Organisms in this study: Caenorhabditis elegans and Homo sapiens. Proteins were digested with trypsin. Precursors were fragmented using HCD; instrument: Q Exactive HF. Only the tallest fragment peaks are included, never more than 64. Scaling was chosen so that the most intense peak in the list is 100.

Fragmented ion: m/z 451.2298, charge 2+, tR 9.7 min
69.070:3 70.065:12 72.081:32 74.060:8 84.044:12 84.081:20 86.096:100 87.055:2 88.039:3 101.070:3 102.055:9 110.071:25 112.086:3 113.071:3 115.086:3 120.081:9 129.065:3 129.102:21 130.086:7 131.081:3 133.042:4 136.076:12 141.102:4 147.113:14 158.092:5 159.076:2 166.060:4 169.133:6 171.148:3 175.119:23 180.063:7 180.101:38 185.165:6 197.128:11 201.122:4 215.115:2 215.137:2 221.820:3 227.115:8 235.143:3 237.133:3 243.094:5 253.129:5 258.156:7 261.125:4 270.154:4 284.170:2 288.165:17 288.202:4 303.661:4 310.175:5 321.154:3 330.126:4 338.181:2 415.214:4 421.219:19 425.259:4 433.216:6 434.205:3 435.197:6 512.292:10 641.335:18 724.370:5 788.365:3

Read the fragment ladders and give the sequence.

The precursor at m/z 451.2298, charge 2+, has a neutral mass of 900.445 Da.

y ions in order from the C-terminus, measured from water plus a proton (19.018):
y1 175.119: +156.101 = R
y2 288.202: +113.083 = L/I
y3 425.259: +137.057 = H
y4 512.292: +87.033 = S
y5 641.335: +129.043 = E
y6 788.365: +147.030 = M(+15.99)
End of the y ladder to MH+: 113.09 = L/I

The matched peptide reads IM[Oxidation]ESHLR and has a calculated mass of 900.449 Da. Caveat: nothing in these steps tells L from I.

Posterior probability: 99%
What each peak is: immonium E-H2O at 84.044, immonium L/I at 86.096, immonium E at 102.055, immonium H at 110.071, immonium R-NH3 at 112.086, y1-NH3+ at 158.092, y1+ at 175.119, b2-CH4SO+ at 197.128, b2+ at 261.125, y2+ at 288.202, int SHL at 338.181, y3+ at 425.259, y4+ at 512.292, y5+ at 641.335, y6-CH4SO+ at 724.370, y6+ at 788.365